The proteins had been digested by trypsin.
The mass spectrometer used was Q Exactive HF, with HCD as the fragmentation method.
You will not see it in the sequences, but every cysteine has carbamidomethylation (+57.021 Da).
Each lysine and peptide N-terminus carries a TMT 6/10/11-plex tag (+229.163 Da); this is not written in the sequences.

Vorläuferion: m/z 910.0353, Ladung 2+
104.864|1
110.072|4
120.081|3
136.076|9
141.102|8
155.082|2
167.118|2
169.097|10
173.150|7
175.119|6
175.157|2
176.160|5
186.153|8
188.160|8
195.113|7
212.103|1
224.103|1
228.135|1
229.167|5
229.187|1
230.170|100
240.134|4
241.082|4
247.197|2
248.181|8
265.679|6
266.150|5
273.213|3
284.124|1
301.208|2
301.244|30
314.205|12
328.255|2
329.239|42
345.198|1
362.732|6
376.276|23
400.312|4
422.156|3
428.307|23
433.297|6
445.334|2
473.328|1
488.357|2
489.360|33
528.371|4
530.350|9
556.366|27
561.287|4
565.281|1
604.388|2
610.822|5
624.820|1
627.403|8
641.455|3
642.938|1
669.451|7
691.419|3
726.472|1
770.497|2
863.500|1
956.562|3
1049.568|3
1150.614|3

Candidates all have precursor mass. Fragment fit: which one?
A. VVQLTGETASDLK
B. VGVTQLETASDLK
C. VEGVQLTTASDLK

VVQLTGETASDLK (A). Counting the matched b and y ions gives 13 for A, 7 for B and 7 for C.

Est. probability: 99%
Assigned peaks: 228.135 is VQ internal | 230.170 is tag ion | 301.244 is a1 | 329.239 is b1 | 376.276 is y1 | 400.312 is a2 | 428.307 is b2 | 489.360 is y2 | 528.371 is a3 | 556.366 is b3 | 604.388 is y3 | 641.455 is a4 | 669.451 is b4 | 691.419 is y4 | 770.497 is b5 | 863.500 is y6 | 956.562 is b7 | 1049.568 is y8 | 1150.614 is y9